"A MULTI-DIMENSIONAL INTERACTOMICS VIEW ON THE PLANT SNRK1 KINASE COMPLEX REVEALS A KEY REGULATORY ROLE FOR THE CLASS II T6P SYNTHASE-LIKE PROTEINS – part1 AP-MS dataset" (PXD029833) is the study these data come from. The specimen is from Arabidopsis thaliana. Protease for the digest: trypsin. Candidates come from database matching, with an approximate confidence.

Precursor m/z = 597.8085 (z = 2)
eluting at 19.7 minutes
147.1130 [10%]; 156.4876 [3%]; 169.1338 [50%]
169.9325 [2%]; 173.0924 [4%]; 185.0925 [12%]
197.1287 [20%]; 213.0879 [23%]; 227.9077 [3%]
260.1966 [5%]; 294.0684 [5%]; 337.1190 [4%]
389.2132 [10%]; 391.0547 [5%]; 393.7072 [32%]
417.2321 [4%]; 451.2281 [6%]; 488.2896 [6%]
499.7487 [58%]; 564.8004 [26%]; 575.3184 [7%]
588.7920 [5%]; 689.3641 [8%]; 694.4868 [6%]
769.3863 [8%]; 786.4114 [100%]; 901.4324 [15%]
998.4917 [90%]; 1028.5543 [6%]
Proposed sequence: PVPDPNSVGGGAK
Posterior probability: 99%
PTMs: none
Formula: C51H83N15O18
Calculated mass: 1193.6041 Da
Precursor error: -1.3 ppm
Bonds covered: 8 of 12
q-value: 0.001
Fragment assignments:
m/z 147.1130: y1+
m/z 169.1338: a2+
m/z 185.0925: internal PD-CO
m/z 197.1287: b2+
m/z 213.0879: internal PD
m/z 389.2132: y5+
m/z 393.7072: y9++
m/z 451.2281: y10++
m/z 488.2896: y6+
m/z 499.7487: y11++
m/z 575.3184: y7+
m/z 689.3641: y8+
m/z 769.3863: y9-NH3+
m/z 786.4114: y9+
m/z 901.4324: y10+
m/z 998.4917: y11+